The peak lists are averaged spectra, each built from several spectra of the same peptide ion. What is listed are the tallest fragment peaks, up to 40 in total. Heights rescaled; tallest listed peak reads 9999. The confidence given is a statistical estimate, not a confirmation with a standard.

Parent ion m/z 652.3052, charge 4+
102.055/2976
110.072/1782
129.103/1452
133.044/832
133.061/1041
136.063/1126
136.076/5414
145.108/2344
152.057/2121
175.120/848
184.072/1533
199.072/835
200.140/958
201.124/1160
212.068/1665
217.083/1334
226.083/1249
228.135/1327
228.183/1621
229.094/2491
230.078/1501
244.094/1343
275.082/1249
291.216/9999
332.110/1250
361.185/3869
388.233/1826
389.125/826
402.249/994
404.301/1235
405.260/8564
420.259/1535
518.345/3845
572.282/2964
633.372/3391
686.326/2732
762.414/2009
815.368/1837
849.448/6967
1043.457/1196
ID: (itraq4)-SEPNNENNLNC(cam)NNVSEDLNK(itraq4) (confidence 99%)
PTMs: an iTRAQ 4-plex tag on the N-terminus, carbamidomethylation on C11 and an iTRAQ 4-plex tag on K20 | Elemental formula: C98[13C]6H168N32[15N]2O42S | Share of listed intensity explained: 73% | Residues the ladder does not order: S1-E2, P3-N4, L9-V14
Labelled peaks:
- y1+, 291.22
- y2+, 405.26
- y6+, 849.45
- b2+, 361.19
- y3+, 518.35
- y4+, 633.37
- imm E, 102.06
- b4+, 572.28
- b5+, 686.33
- int NN, 229.09
- whole tag, 145.11
- y5+, 762.41
- b6+, 815.37
- y2-NH3+, 388.23
- int NE, 244.09
- int SE, 217.08
- int NL, 228.14
- int SED, 332.11
- int NC(cam), 275.08
- int NE-H2O, 226.08
- b8+, 1043.46
- int NL-CO, 200.14
- int SE-H2O, 199.07
- imm C(cam), 133.04
- int NC(cam)N, 389.13

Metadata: organism=Plasmodium falciparum. Note that fragmentation was by HCD.